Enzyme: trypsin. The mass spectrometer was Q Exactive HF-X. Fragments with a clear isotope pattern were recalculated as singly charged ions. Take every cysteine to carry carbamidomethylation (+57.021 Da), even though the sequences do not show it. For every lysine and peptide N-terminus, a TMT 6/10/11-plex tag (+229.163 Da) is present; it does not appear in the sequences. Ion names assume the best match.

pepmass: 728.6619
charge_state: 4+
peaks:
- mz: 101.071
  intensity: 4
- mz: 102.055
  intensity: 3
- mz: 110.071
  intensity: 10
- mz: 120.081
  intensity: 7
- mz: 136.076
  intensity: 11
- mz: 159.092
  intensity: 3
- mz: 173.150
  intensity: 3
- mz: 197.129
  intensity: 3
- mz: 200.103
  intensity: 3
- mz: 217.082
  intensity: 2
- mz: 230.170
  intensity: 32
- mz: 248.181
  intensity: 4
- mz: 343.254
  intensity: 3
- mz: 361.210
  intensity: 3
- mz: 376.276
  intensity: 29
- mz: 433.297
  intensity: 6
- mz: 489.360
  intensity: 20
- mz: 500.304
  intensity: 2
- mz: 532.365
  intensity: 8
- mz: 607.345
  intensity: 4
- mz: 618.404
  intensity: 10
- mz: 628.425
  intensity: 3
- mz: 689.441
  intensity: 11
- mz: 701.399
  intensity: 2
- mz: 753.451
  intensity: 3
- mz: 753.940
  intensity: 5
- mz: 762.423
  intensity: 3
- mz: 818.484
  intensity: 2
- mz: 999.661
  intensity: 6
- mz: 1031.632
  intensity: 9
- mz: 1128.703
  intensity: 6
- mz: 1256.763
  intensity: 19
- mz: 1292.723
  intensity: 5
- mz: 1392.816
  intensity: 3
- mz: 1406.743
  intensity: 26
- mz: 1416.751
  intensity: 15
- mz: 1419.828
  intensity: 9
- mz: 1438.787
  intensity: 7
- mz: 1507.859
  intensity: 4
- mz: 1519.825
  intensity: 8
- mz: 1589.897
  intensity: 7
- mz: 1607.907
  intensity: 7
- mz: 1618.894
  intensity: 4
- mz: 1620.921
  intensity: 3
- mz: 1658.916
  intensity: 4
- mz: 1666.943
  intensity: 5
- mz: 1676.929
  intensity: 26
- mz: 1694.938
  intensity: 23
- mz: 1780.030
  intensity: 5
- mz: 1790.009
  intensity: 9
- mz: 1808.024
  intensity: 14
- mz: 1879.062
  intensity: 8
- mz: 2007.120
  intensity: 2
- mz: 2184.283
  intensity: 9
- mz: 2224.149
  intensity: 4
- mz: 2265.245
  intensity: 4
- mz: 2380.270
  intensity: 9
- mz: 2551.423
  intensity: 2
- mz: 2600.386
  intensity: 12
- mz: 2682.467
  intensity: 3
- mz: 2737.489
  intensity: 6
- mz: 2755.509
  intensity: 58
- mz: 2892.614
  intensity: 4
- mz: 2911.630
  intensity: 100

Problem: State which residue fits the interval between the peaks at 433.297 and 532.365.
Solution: A residue mass of 99.068, that of valine (V), matches the observed gap of 99.068.

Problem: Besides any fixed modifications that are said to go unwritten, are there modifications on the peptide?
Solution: No, none to report.

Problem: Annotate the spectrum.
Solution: [(376.276, "y1 +K"), (433.297, "y2 +G"), (532.365, "y3 +V"), (762.423, "y5 +DD"), (1392.816, "y9"), (753.451, "y10^2+ +L"), (1620.921, "y11 +D"), (2551.423, "y17"), (361.210, "b1 +M"), (1031.632, "b5"), (1406.743, "b8 +MED"), (1519.825, "b9 +L"), (1618.894, "b10 +V"), (2265.245, "b14"), (2380.270, "b15 +D"), (2911.630, "p"), (102.055, "imm E"), (230.170, "whole tag")]

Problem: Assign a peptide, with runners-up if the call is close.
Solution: MLKAEMEDLVSSKDDVGK (confident)
Another precursor seems to contribute: LGELKEQYSTSLAQSEAELK [z=4] - y2 489.360, y3 618.404, y4 689.441, y5 818.484, b5 999.661, b6 1128.703, b7 1256.763, b8 1419.828, b10 1607.907, b11 1694.938, b12 1808.024, b13 1879.062, b14 2007.120